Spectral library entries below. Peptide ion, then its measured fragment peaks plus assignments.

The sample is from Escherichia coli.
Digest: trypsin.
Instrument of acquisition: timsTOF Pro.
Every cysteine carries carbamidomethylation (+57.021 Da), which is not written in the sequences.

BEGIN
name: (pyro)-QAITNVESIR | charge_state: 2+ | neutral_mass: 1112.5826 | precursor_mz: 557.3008
#ProductMz, RA (%), label
219.145, 5, 
235.117, 5, 
268.164, 5, a3
283.151, 11, 
289.655, 7, 
312.153, 14, 
326.137, 5, 
329.186, 10, 
340.200, 4, 
343.159, 4, int NVE
350.134, 5, 
357.139, 5, 
358.224, 4, 
375.236, 34, y3
397.205, 23, b4
430.159, 5, 
434.212, 8, 
439.148, 5, 
448.220, 7, 
451.723, 5, 
463.244, 6, 
486.235, 6, 
486.265, 9, y4-H2O
494.282, 9, 
495.192, 7, 
496.220, 6, 
504.274, 50, y4
512.953, 6, 
516.129, 6, 
548.787, 6, prec-NH3^2
559.254, 6, 
560.776, 6, 
565.292, 5, 
568.330, 9, 
586.309, 6, 
603.341, 71, y5
612.248, 6, 
613.330, 5, 
615.219, 5, 
627.124, 5, 
678.810, 5, 
700.357, 24, y6-NH3
705.324, 4, 
705.370, 4, 
717.383, 100, y6
724.363, 5, 
729.293, 5, 
735.387, 5, 
738.332, 4, 
758.422, 4, 
770.316, 5, 
783.394, 4, 
802.409, 4, 
811.394, 21, 
818.432, 74, y7
819.476, 4, 
828.407, 6, 
833.394, 12, 
888.486, 5, 
903.513, 5, 
904.413, 4, 
929.439, 4, 
942.572, 4, 
1049.543, 11, 
END
Confidence: confident, 99%